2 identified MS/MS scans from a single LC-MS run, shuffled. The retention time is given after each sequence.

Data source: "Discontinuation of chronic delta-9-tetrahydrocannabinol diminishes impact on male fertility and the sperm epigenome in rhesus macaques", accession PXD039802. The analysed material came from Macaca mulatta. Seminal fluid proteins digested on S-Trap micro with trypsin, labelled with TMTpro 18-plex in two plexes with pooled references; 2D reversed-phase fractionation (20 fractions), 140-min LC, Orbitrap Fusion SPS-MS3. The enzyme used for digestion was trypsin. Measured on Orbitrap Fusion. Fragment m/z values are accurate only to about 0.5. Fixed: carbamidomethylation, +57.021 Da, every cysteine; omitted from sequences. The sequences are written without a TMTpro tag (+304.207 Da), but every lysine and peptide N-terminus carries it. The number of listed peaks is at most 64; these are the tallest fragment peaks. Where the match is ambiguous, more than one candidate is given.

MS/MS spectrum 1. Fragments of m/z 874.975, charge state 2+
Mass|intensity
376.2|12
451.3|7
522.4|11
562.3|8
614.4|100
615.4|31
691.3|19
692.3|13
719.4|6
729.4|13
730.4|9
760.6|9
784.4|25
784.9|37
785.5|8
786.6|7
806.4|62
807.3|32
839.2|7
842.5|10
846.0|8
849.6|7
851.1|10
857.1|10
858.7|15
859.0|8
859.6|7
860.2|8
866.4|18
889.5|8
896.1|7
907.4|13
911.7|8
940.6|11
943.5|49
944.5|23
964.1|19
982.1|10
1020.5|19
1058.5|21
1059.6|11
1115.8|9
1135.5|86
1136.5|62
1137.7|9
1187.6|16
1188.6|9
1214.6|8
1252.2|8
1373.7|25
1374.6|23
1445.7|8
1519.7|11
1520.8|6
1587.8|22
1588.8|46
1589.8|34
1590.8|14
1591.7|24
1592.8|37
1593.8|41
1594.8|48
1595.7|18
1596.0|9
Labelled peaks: 376.2 -> b1, 562.3 -> b2, 614.4 -> y2, 615.4 -> y2 13C, 691.3 -> b3, 729.4 -> y3, 784.9 -> b8²⁺, 806.4 -> b4, 807.3 -> b4 13C, 842.5 -> y4, 889.5 -> b5-H2O, 907.4 -> b5, 943.5 -> y5, 944.5 -> y5 13C, 1020.5 -> b6, 1058.5 -> y6, 1059.6 -> y6 13C, 1135.5 -> b7, 1136.5 -> b7 13C, 1187.6 -> y7, 1188.6 -> y7 13C, 1373.7 -> y8, 1374.6 -> y8 13C
First choice: AWEDTLDKY (0.99)
Eluted at 87.0 min

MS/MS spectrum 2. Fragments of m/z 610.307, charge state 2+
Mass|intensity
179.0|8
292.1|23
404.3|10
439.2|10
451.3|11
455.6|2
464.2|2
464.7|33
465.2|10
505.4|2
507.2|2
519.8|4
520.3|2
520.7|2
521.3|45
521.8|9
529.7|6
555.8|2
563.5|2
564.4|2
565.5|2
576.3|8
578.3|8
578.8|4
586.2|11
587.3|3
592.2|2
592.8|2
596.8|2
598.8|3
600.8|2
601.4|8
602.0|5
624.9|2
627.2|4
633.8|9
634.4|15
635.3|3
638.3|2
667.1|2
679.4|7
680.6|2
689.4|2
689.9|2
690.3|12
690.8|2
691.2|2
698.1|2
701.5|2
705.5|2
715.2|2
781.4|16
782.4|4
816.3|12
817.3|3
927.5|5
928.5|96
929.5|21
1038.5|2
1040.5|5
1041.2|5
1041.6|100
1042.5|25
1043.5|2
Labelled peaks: 179.0 -> y1, 292.1 -> y2, 404.3 -> b1, 439.2 -> y3, 505.4 -> b2, 586.2 -> y4, 587.3 -> y4 13C, 601.4 -> precursor-H2O²⁺, 634.4 -> b3, 635.3 -> b3 13C, 715.2 -> y5, 781.4 -> b4, 782.4 -> b4 13C, 816.3 -> y6, 817.3 -> y6 13C, 928.5 -> b5, 929.5 -> b5 13C, 1041.6 -> b6, 1042.5 -> b6 13C
First choice: VTEFM(ox)LC (0.99)
Eluted at 89.7 min